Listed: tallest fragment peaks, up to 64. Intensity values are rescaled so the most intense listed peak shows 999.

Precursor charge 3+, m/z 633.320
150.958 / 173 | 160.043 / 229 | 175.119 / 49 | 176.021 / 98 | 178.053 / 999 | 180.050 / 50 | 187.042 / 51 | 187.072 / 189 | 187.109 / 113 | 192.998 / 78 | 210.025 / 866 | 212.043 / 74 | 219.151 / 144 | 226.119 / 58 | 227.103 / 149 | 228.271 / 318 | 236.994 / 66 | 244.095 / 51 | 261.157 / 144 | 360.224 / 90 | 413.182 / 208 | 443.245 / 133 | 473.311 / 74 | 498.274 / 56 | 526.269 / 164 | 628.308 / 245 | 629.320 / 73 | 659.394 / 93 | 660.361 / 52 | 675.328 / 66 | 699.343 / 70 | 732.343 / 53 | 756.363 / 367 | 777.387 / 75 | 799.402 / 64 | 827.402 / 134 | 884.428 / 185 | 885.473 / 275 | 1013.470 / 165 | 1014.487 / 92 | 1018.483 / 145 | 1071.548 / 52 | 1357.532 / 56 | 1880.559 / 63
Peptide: RGEGIDAGAGEPEWIVNK - 99%
Bonds covered: 10 of 17 | Residues the ladder does not order: R1-D6, P12-E13, N17-K18
Ion assignments: y2+ at 261.157; y3+ at 360.224; y4+ at 473.311; y5+ at 659.394; y7+ at 885.473; y7++ at 443.245; y9+ at 1071.548; b6+ at 628.308; b7+ at 699.343; b8+ at 756.363; b9+ at 827.402; b10+ at 884.428; b11+ at 1013.470; a9+ at 799.402; internal GEG at 244.095; internal PEW at 413.182; internal PEWI at 526.269

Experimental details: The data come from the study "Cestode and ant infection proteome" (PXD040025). Organism of origin: Temnothorax nylanderi. Cleavage enzyme: trypsin. MS instrument: Q Exactive HF | fragmentation: HCD.